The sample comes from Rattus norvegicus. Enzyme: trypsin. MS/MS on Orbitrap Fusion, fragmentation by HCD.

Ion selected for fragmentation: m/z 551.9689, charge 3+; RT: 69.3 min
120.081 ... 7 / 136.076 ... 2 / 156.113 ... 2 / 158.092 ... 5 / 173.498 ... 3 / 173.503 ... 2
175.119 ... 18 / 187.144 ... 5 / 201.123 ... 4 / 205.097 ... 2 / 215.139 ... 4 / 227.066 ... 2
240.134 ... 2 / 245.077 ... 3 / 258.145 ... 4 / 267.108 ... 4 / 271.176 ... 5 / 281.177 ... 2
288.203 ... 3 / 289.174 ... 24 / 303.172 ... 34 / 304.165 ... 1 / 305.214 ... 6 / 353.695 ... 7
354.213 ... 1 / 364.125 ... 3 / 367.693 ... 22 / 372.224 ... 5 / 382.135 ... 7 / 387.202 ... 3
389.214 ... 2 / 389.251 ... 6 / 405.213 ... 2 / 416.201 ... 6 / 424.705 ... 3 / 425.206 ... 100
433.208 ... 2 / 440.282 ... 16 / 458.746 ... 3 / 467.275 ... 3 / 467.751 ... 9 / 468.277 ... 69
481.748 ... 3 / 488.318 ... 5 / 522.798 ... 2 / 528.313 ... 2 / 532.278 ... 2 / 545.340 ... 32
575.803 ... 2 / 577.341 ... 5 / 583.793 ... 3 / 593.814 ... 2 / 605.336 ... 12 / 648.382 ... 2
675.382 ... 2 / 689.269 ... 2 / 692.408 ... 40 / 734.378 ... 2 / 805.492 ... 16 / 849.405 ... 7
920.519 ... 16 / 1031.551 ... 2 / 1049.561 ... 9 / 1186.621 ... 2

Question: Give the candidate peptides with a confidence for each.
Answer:
- (tmtpro)-YHEDIFGVTLR | 99%

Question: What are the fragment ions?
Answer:
* 425.206 = b4(2+)
* 468.277 = b1
* 692.408 = y6
* 303.172 = b2(2+)
* 545.340 = y5
* 367.693 = b3(2+)
* 175.119 = y1
* 440.282 = a1
* 920.519 = y8
* 805.492 = y7
* 605.336 = b2
* 1049.561 = y9
* 120.081 = immonium F
* 849.405 = b4
* 382.135 = int HED
* 305.214 = cleaved tag
* 389.251 = y3
* 416.201 = b4-H2O(2+)
* 187.144 = int TL-CO
* 372.224 = y3-NH3
* 577.341 = a2
* 271.176 = y2-NH3
* 158.092 = y1-NH3
* 488.318 = y4
* 215.139 = int TL
* 258.145 = int GVT
* 201.123 = int VT
* 267.108 = int HE
* 288.203 = y2
* 364.125 = int HED-H2O
* 583.793 = b7(2+)
* 245.077 = int ED
* 481.748 = b5(2+)
* 240.134 = int GVT-H2O
* 675.382 = y6-NH3
* 205.097 = int FG
* 405.213 = int FGVT
* 593.814 = y10(2+)
* 227.066 = int ED-H2O
* 136.076 = immonium Y
* 528.313 = y5-NH3
* 1031.551 = y9-H2O
* 734.378 = b3
* 433.208 = int DIFG
* 1186.621 = y10
* 304.165 = int FGV

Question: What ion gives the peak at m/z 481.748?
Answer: The peak at m/z 481.748 is b5(2+): the first 5 residues (YHEDI), charge 2+.

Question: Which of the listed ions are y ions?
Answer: y1, y2, y3, y4, y5, y6, y7, y8, y9 and y10.

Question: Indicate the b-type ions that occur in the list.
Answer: b1, b2, b3, b4, b5 and b7.